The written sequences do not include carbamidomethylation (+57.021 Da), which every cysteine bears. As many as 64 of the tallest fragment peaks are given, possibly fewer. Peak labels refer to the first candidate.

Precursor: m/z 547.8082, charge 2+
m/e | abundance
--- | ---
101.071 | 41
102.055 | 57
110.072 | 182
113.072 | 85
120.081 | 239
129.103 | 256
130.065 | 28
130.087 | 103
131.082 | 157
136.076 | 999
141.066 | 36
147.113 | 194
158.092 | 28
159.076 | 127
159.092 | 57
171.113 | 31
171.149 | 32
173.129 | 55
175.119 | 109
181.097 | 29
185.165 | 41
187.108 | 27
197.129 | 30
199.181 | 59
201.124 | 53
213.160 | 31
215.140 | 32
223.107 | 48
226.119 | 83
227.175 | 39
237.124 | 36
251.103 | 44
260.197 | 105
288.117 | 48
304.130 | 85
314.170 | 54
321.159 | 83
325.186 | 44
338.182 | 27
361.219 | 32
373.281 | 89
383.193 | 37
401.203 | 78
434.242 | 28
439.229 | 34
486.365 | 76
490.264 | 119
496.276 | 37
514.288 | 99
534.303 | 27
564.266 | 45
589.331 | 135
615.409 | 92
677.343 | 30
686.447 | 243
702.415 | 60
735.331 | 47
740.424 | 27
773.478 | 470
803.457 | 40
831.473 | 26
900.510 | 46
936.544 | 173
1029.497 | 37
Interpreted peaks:
136.076  Y immonium
773.478  y7
129.103  y1-H2O
686.447  y6
147.113  y1
936.544  y8
131.082  a2
159.076  b2
260.197  y2
130.087  y1-NH3
615.409  y5
373.281  y3
304.130  b3-H2O
401.203  int(SAEL)
486.365  y4
199.181  int(LL-CO)
102.055  E immonium
314.170  int(AEL)
288.117  int(SAE)
223.107  int(YS-CO)
251.103  int(YS)
227.175  int(LL)
141.066  b2-H2O
Shortlist:
#1 GTYSAELLLK	near certain, 99%
Theoretical neutral mass: 1093.6019 Da | Backbone bonds with an ion: 8 of 9 | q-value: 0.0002 | Protein: Trypanothione synthetase, putative (30M24.395, Q586P2) | Measured neutral mass: 1093.602 Da | Order not fixed by the main ion series: G1-T2

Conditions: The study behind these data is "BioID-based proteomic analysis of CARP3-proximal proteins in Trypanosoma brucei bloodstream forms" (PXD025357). The sample is from Trypanosoma brucei. The digesting enzyme was trypsin. The mass spectrometer was Q Exactive. Fragments with a clear isotope pattern were recalculated as singly charged ions.